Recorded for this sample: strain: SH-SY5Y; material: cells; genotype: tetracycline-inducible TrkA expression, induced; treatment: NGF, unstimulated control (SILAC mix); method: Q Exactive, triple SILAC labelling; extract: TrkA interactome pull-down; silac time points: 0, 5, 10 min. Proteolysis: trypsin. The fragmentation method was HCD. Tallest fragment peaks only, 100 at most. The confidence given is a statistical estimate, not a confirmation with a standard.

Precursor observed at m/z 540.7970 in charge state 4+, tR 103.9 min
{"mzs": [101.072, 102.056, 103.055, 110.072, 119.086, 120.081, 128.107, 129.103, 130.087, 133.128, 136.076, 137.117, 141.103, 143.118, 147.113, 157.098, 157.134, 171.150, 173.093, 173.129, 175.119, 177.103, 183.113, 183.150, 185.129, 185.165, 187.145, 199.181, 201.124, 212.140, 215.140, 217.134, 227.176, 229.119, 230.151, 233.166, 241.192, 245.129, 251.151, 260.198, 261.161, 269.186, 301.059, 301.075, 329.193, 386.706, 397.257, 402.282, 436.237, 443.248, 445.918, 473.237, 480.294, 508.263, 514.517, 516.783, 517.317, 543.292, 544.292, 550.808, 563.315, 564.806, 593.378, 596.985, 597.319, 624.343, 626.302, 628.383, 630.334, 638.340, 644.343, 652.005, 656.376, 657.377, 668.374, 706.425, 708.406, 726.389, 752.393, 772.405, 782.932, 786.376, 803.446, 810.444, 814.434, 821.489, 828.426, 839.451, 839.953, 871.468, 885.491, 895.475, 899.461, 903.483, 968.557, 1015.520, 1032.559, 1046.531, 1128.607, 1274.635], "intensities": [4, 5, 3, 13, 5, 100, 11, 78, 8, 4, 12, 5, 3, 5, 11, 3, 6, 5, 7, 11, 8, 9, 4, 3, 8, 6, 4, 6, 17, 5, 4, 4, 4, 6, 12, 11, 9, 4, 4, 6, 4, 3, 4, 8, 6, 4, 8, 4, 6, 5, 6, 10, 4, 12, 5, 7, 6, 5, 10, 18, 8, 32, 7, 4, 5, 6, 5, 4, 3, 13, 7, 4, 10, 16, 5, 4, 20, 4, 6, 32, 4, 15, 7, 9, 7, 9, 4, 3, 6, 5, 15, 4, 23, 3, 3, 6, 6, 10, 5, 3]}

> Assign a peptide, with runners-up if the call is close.
TKAGDLRDTGIFLDLM[+15.9949]HLK (99%)

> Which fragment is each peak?
F immonium at 120.081, y1-H2O at 129.103, b11++ at 564.806, y6 at 772.405, y6-CH4SO at 708.406, int. DL-CO at 201.124, y5 at 657.377, y7 at 885.491, H immonium at 110.072, b12++ at 638.340, b2 at 230.151, b10++ at 508.263, y1 at 147.113, int. IF-CO at 233.166, y4 at 544.292, b5 at 473.237, y7-CH4SO at 821.489, y3 at 397.257, y1-NH3 at 130.087, y14+++ at 563.315, y17+++ at 644.343, y8++ at 516.783, y5-CH4SO at 593.378, y8 at 1032.559, y5++ at 329.193, b10 at 1015.520, b14++ at 752.393, int. DL at 229.119, y2 at 260.198, y7++ at 443.248, b2-H2O at 212.140, b11 at 1128.607, y4-CH4SO at 480.294, int. IF at 261.161, y6++ at 386.706, int. HL at 251.151, y8-CH4SO at 968.557